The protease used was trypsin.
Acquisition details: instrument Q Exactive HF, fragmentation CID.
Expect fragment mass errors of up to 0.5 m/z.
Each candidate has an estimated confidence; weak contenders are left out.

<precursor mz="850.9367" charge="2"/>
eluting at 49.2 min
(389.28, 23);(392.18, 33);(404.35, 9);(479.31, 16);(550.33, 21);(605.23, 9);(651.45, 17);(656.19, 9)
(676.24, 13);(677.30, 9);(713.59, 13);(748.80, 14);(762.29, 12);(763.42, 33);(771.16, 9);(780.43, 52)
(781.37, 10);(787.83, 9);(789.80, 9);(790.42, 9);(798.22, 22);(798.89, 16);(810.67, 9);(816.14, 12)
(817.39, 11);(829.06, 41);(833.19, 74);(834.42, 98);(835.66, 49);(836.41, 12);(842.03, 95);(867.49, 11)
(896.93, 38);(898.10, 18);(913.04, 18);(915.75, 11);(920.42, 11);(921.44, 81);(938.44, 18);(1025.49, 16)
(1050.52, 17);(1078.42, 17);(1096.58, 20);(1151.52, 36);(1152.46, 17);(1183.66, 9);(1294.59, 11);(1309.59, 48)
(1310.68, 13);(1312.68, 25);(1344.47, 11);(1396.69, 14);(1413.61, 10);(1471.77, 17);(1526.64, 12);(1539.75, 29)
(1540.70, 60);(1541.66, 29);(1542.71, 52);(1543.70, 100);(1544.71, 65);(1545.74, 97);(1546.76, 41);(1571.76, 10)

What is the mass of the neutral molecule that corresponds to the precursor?
A neutral mass of 1699.859 Da follows from (m/z − 1.00728) × 2.

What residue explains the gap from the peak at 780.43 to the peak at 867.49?
A residue mass of 87.03, that of serine (S), matches the observed gap of 87.06.

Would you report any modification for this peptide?
Yes, this peptide carries a TMTpro tag on the N-terminus.

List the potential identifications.
[TMTpro]-SSATESASASETLR
P(correct): 0.99

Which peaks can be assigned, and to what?
389.28 y3, 392.18 b1, 479.31 b2, 550.33 b3, 605.23 y5, 651.45 b4, 676.24 y6, 763.42 y7, 780.43 b5, 781.37 b5 iso1, 817.39 y8-NH3, 834.42 y8, 842.03 prec-H2O++, 867.49 b6, 920.42 b7-H2O, 921.44 y9, 938.44 b7, 1025.49 b8, 1050.52 y10, 1096.58 b9, 1151.52 y11, 1152.46 y11 iso1, 1183.66 b10, 1294.59 b11-H2O, 1309.59 y13, 1310.68 y13 iso1, 1312.68 b11, 1413.61 b12, 1526.64 b13

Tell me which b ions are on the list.
b1, b2, b3, b4, b5, b6, b7, b8, b9, b10, b11, b12 and b13.

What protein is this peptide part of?
RPA-related protein RADX (RADX, Q6NSI4), residues 565 to 578.